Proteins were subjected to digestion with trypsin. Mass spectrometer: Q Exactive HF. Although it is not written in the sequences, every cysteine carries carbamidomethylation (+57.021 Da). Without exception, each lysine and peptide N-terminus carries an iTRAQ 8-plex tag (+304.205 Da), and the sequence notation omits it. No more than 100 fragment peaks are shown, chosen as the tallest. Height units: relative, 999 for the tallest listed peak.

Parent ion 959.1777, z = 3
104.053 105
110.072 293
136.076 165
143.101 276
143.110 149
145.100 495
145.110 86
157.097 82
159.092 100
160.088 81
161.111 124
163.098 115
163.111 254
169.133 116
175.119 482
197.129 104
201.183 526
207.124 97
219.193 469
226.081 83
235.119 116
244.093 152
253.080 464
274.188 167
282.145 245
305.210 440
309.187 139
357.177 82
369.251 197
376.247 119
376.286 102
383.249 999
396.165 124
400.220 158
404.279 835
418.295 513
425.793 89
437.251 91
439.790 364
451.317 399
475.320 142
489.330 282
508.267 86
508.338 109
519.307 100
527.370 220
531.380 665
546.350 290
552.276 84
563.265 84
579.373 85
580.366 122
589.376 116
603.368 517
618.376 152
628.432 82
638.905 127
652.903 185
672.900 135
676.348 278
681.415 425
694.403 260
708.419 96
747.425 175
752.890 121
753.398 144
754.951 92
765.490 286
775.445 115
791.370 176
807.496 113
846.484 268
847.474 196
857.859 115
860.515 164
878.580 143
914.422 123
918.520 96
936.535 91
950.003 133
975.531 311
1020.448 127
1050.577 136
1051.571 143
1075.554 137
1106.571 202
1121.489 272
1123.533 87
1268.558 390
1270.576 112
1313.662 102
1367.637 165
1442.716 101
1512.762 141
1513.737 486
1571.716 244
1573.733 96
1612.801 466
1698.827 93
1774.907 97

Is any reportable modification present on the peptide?
None to report.

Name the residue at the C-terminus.
Arginine, written R.

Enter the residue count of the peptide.
A total of 22 residues.

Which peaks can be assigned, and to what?
y1 (175.119), y2 (274.188), y4 (563.265), y5 (676.348), y6 (791.370), y8 (1020.448), y9 (1121.489), y10 (1268.558), y11 (1367.637), y13 (1571.716), b1 (418.295), b2 (531.380), b3 (628.432), b4 (765.490), b4^2+ (383.249), b5 (878.580), b5^2+ (439.790), b6^2+ (489.330), b7^2+ (546.350), b8^2+ (603.368), b9^2+ (652.903), b10^2+ (681.415), b11^2+ (754.951), b10-NH3^2+ (672.900), H immonium (110.072)

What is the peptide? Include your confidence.
LLPHIVNNVGFVFTNDDLCEVR
Assignment confidence: 0.99

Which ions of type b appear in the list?
b1, b2, b3, b4, b5, b6, b7, b8, b9, b10 and b11.

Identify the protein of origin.
60S acidic ribosomal protein P0 (C7M84_022653, A0A3R7T0I1), residues 78 to 99.

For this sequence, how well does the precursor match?
theoretical_mz=959.1741; error=+3.7 ppm.